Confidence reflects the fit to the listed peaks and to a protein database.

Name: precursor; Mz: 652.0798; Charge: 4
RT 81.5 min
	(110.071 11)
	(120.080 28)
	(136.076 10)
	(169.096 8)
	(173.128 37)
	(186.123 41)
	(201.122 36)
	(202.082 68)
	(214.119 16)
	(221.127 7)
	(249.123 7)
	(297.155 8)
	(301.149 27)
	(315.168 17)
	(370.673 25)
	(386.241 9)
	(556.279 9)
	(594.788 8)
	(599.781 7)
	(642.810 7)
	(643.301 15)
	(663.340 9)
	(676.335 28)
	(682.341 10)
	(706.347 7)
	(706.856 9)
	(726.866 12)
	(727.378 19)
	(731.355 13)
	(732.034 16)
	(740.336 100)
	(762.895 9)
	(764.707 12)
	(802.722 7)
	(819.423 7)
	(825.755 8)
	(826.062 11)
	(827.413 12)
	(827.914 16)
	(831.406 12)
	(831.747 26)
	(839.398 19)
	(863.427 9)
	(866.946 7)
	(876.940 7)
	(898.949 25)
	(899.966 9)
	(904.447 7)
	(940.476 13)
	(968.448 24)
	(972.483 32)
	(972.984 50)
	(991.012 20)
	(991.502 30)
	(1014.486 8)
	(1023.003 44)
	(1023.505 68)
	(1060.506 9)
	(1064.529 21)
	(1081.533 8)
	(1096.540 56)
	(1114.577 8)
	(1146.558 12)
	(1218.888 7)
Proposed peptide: ISNVFTFAFRFGHLEVPSSM(ox)FR
Estimated confidence: 99%
Molecular formula: C122H177N31O31S | Calculated monoisotopic mass: 2604.2947 Da | Precursor error: -1.8 ppm | Share of listed intensity explained: 73% | Bonds covered: 12 of 21 | Source protein: Lactoperoxidase (LPO, P22079) | Position in protein: 456-477 | Taxon: Homo sapiens
Peak identities:
	(110.071 11) Imm-H
	(120.080 28) Imm-F
	(136.076 10) n/a
	(169.096 8) n/a
	(173.128 37) a2
	(186.123 41) int NV-CO
	(201.122 36) b2
	(202.082 68) int SN
	(214.119 16) int NV
	(221.127 7) int FT-CO
	(249.123 7) int FT
	(297.155 8) b3-H2O
	(301.149 27) int SNV
	(315.168 17) b3
	(370.673 25) y6^2+
	(386.241 9) n/a
	(556.279 9) n/a
	(594.788 8) n/a
	(599.781 7) n/a
	(642.810 7) n/a
	(643.301 15) n/a
	(663.340 9) n/a
	(676.335 28) y6-CH4SO
	(682.341 10) y17^3+
	(706.347 7) n/a
	(706.856 9) n/a
	(726.866 12) n/a
	(727.378 19) n/a
	(731.355 13) y18^3+
	(732.034 16) n/a
	(740.336 100) y6
	(762.895 9) b13^2+
	(764.707 12) n/a
	(802.722 7) n/a
	(819.423 7) b14^2+
	(825.755 8) n/a
	(826.062 11) n/a
	(827.413 12) n/a
	(827.914 16) n/a
	(831.406 12) y21^3+
	(831.747 26) y21^3+ M+1
	(839.398 19) y7
	(863.427 9) y14^2+
	(866.946 7) y15-CH4SO^2+
	(876.940 7) n/a
	(898.949 25) y15^2+
	(899.966 9) n/a
	(904.447 7) y8-CH4SO
	(940.476 13) y16-CH4SO^2+
	(968.448 24) y8
	(972.483 32) y16^2+
	(972.984 50) y16^2+ M+1
	(991.012 20) n/a
	(991.502 30) n/a
	(1014.486 8) y17-NH3^2+
	(1023.003 44) y17^2+
	(1023.505 68) y17^2+ M+1
	(1060.506 9) n/a
	(1064.529 21) n/a
	(1081.533 8) y9
	(1096.540 56) y18^2+
	(1114.577 8) n/a
	(1146.558 12) n/a
	(1218.888 7) n/a

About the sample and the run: Taxon: Homo sapiens. Digestion: trypsin. Fragment ions were generated by HCD.